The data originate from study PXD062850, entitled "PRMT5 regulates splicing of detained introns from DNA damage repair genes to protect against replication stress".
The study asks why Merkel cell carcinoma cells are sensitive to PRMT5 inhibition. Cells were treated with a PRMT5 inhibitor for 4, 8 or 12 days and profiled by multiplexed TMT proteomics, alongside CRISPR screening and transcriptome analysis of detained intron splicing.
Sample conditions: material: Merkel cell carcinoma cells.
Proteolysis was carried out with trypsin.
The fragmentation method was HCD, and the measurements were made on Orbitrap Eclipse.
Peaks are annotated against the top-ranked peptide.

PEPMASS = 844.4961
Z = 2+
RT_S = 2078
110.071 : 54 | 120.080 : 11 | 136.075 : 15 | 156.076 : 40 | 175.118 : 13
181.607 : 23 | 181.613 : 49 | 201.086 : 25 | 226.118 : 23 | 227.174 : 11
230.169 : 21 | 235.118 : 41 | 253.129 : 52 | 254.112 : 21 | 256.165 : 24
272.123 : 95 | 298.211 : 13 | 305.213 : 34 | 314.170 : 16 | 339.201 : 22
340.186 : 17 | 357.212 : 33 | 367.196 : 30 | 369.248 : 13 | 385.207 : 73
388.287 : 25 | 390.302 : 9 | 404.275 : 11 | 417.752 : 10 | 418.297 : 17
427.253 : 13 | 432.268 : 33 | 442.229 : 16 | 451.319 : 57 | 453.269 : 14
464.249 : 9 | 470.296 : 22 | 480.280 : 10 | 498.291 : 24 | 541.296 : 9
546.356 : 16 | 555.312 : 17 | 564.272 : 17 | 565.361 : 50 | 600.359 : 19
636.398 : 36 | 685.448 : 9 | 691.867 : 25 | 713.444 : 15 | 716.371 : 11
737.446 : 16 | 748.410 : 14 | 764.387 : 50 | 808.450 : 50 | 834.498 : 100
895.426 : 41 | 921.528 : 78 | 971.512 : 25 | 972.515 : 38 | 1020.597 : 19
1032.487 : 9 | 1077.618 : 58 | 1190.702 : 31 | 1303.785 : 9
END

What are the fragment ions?
| m/z | ion |
|---|---|
| 451.319 | y1 +K(tmtpro) |
| 565.361 | y2 +N |
| 636.398 | y3 +A |
| 737.446 | y4 +T |
| 834.498 | y5 +P |
| 921.528 | y6 +S |
| 1020.597 | y7 +V |
| 1077.618 | y8 +G |
| 1190.702 | y9 +L |
| 1303.785 | y10 +I |
| 201.086 | b2 +EA |
| 272.123 | b3 +A |
| 385.207 | b4 +L |
| 498.291 | b5 +I |
| 254.112 | b3-H2O |
| 367.196 | b4-H2O |
| 480.280 | b5-H2O |
| 357.212 | a4 |
| 470.296 | a5 |
| 227.174 | LI internal |
| 256.165 | AAL internal |
| 298.211 | ALI internal |
| 369.248 | AALI internal |
| 305.213 | tag ion |

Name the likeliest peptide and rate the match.
EAALILGVSPTANK(tmtpro), confident

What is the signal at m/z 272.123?
The ion b3 gives the peak at m/z 272.123; it corresponds to the first 3 residues (EAA), charge 1+.

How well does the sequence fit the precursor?
That is an error of -3.8 ppm, since the calculated m/z is 844.4993.

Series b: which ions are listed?
b2, b3, b4 and b5.